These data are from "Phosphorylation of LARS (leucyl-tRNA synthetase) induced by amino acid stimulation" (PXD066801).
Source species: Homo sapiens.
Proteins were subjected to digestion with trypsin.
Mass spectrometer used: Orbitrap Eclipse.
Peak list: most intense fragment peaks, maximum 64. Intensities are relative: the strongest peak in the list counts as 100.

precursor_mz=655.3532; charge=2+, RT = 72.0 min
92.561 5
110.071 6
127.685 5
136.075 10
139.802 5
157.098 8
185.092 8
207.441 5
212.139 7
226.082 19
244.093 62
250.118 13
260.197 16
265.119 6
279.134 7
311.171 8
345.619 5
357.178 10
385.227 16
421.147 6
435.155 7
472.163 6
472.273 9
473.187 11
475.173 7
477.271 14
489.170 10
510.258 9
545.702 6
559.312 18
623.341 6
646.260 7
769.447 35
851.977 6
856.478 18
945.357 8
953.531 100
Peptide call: ENLPSPISPDIK
Est. probability: 99%
PTMs: none; Elemental formula: C58H96N14O20; Matched intensity: 69%; Bonds covered: 7 of 11; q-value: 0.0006; Protein's organism: Homo sapiens; Termini: one end was not made by the enzyme
Ions assigned:
92.561 5 n/a
110.071 6 n/a
127.685 5 n/a
136.075 10 n/a
139.802 5 n/a
157.098 8 internal PS-CO
185.092 8 internal PS
207.441 5 n/a
212.139 7 n/a
226.082 19 b2-H2O
244.093 62 b2
250.118 13 n/a
260.197 16 y2
265.119 6 n/a
279.134 7 n/a
311.171 8 n/a
345.619 5 n/a
357.178 10 b3
385.227 16 y7^2
421.147 6 n/a
435.155 7 n/a
472.163 6 n/a
472.273 9 y4
473.187 11 n/a
475.173 7 n/a
477.271 14 y9^2
489.170 10 n/a
510.258 9 internal PISPD
545.702 6 n/a
559.312 18 y5
623.341 6 internal PISPDI
646.260 7 n/a
769.447 35 y7
851.977 6 n/a
856.478 18 y8
945.357 8 n/a
953.531 100 y9